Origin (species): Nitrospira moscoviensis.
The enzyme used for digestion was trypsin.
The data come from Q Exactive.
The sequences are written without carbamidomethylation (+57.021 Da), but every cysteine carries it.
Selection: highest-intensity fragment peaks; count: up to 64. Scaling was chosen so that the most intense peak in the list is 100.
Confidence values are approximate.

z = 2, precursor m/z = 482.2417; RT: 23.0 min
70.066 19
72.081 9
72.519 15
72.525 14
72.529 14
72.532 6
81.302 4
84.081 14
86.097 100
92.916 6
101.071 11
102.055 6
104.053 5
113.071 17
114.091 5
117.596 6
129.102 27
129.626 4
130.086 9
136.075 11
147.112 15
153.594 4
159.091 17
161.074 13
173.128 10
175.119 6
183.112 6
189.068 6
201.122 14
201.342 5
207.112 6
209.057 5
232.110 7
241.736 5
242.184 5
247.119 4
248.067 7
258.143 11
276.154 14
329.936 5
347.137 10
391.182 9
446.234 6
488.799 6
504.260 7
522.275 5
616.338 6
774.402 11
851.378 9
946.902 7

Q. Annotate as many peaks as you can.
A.
147.112 → y1
276.154 → y2
391.182 → y3
504.260 → y4
201.122 → b2
129.102 → y1-H2O
130.086 → y1-NH3
258.143 → y2-H2O
183.112 → b2-H2O
173.128 → a2
347.137 → internal SCV
72.081 → immonium V
84.081 → immonium K-NH3
86.097 → immonium L/I
102.055 → immonium E

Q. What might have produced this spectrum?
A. {"ISCVIDEK": "99%"}

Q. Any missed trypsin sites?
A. There are none.